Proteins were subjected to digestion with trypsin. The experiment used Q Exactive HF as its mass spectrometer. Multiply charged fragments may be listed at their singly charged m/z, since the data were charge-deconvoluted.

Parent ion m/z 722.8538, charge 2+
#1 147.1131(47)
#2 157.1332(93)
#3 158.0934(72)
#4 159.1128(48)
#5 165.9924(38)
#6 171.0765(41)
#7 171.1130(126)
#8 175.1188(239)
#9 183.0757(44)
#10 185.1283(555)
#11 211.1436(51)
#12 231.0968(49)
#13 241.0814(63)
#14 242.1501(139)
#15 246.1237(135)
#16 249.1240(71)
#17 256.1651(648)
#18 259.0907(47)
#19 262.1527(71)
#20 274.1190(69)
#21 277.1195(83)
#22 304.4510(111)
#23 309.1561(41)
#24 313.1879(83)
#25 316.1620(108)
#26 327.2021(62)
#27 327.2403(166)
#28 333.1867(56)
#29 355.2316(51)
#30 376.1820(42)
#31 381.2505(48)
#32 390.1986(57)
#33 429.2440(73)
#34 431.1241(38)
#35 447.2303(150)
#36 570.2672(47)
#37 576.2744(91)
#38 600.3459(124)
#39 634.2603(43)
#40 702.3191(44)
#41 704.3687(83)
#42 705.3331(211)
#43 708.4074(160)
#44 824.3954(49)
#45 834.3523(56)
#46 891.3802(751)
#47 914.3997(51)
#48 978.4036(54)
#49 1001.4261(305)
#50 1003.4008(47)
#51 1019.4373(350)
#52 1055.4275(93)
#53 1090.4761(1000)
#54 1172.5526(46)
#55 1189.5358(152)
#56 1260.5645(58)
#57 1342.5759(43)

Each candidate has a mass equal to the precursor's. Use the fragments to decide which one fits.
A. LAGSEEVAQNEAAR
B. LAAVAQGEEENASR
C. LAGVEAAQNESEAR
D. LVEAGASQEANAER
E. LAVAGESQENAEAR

Candidate B, LAAVAQGEEENASR. b and y ions matched: 4 for A, 14 for B, 4 for C, 1 for D and 5 for E.

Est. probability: 0.99
Ions assigned:
157.1332	a(2)
158.0934	y(1)-NH3
171.1130	int. AV
175.1188	y(1)
185.1283	b(2)
231.0968	int. EE-CO
241.0814	int. EE-H2O
242.1501	int. AAV
256.1651	b(3)
259.0907	int. EE
262.1527	y(2)
313.1879	int. AAVA
316.1620	y(3)-NH3
327.2403	a(4)
333.1867	y(3)
355.2316	b(4)
447.2303	y(4)
576.2744	y(5)
834.3523	y(7)
891.3802	y(8)
1001.4261	y(9)-H2O
1019.4373	y(9)
1090.4761	y(10)
1189.5358	y(11)
1260.5645	y(12)